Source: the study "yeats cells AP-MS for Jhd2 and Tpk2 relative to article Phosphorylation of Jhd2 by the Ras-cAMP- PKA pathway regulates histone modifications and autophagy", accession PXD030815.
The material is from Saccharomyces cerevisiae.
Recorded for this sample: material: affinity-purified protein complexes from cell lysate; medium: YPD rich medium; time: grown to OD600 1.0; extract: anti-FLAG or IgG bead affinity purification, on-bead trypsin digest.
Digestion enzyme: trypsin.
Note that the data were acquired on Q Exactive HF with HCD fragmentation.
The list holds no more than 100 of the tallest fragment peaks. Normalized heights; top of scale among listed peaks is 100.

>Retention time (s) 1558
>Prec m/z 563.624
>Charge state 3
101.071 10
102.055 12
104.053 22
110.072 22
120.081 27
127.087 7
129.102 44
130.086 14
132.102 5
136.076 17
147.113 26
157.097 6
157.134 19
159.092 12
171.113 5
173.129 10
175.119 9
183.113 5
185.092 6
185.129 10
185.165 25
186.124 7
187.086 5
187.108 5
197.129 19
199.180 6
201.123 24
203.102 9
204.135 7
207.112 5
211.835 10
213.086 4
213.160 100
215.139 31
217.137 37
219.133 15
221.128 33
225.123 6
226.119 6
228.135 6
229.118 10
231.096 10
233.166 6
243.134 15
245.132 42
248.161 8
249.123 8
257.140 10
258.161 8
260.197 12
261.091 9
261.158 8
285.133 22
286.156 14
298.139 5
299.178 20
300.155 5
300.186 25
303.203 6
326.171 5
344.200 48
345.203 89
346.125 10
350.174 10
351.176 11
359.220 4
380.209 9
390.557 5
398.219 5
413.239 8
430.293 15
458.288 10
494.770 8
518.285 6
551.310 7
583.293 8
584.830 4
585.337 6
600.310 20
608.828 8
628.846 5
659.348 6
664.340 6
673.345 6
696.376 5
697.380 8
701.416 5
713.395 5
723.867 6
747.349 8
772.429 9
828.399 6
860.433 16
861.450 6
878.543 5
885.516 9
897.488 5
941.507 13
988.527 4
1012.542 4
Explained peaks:
102.055: a1
129.102: y1-H2O
130.086: y1-NH3
147.113: y1
215.139: a2
225.123: b2-H2O
243.134: b2
260.197: y2
326.171: b3-H2O
494.770: y8 2+
518.285: y4
551.310: y9 2+
600.310: y10-NH3 2+
608.828: y10 2+
664.340: y11-H2O 2+
673.345: y11 2+
723.867: y12 2+
747.349: y6
860.433: y7
988.527: y8
Possible identities:
1) ELTEDLKLNDEEIK (prob. 99%)
Calculated monoisotopic mass: 1687.8516 Da
Intensity explained: 20%
Protein match: Clustered mitochondria protein 1 (CLU1, Q03690)
Residues: 777-790
Precursor neutral mass: 1687.850 Da
Stretches of unproven order: E1-L2, N9-D10